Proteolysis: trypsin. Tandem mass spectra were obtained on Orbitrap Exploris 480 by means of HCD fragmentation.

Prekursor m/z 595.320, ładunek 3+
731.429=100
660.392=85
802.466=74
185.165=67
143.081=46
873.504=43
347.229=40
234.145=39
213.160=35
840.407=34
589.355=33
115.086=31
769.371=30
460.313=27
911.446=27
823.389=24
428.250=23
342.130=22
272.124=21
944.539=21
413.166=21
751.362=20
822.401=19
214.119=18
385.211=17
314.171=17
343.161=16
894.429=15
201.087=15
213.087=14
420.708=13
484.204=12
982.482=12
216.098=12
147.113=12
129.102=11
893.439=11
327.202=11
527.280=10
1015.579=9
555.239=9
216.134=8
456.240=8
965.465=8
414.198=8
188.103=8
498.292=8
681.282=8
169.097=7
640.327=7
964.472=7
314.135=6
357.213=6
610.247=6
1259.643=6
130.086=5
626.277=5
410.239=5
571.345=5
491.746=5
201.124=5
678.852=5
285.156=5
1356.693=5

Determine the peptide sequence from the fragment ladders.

The precursor sits at m/z 595.320 with charge 3+, so the neutral mass is 1782.938 Da.

y-ion series, C-terminus onward, starting at 19.018 (water plus a proton):
y1 147.113: +128.095 = K
y2 234.145: +87.032 = S
y3 347.229: +113.084 = L/I
y4 460.313: +113.084 = L/I
y5 589.355: +129.042 = E
y6 660.392: +71.037 = A
y7 731.429: +71.037 = A
y8 802.466: +71.037 = A
y9 873.504: +71.038 = A
y10 944.539: +71.035 = A
y11 1015.579: +71.040 = A
y13 1259.643: +244.064 = a gap (could be D + E, in either order)
y14 1356.693: +97.050 = P
From the final y ion to the full peptide (MH+): 427.25 = residues not identified by this step

Start at 1.007 (a proton) and follow the b series from the N-terminus:
b2 213.160: +212.153 = a gap (could be L/I + V, in either order)
b3 327.202: +114.042 = N
b4 428.250: +101.048 = T
b6 640.327: +212.077 = a gap (could be D + P, in either order)
b7 769.371: +129.044 = E
b8 840.407: +71.036 = A
b9 911.446: +71.039 = A
b10 982.482: +71.036 = A

From b 640.327, y 1259.643 and the neutral mass: 115.02 = D

These steps get as far as [gap 212.153]NTPDEAAAAAAELLSK, leaving the gaps open. I and L are not distinguished.

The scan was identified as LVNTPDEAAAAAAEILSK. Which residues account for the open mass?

LV accounts for the 212.153 gap (calc. 212.152).
Its calculated mass is 1782.936 Da, and the precursor gives 1782.938.

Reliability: 0.99
Labelled peaks: 115.086 [internal AA-28], 129.102 [y1-18], 130.086 [y1-17], 143.081 [internal AA], 147.113 [y1], 185.165 [a2], 188.103 [internal NT-28], 201.087 [internal EA], 201.124 [internal LS], 213.087 [internal PD], 213.160 [b2], 214.119 [internal VN], 216.098 [internal NT], 216.134 [y2-18], 234.145 [y2], 272.124 [internal EAA], 285.156 [internal AAAA], 314.135 [internal TPD], 314.171 [internal AEI], 327.202 [b3], 342.130 [internal PDE], 343.161 [internal EAAA], 347.229 [y3], 357.213 [y7-18(2+)], 385.211 [internal AAEI], 410.239 [b4-18], 413.166 [internal PDEA], 428.250 [b4], 460.313 [y4], 484.204 [internal PDEAA], 555.239 [internal PDEAAA], 571.345 [y5-18], 589.355 [y5], 640.327 [b6], 660.392 [y6], 678.852 [y14(2+)], 731.429 [y7], 751.362 [b7-18], 769.371 [b7], 802.466 [y8], 822.401 [b8-18], 823.389 [b8-17], 840.407 [b8], 873.504 [y9], 893.439 [b9-18], 911.446 [b9], 944.539 [y10], 964.472 [b10-18], 965.465 [b10-17], 982.482 [b10], 1015.579 [y11], 1259.643 [y13], 1356.693 [y14]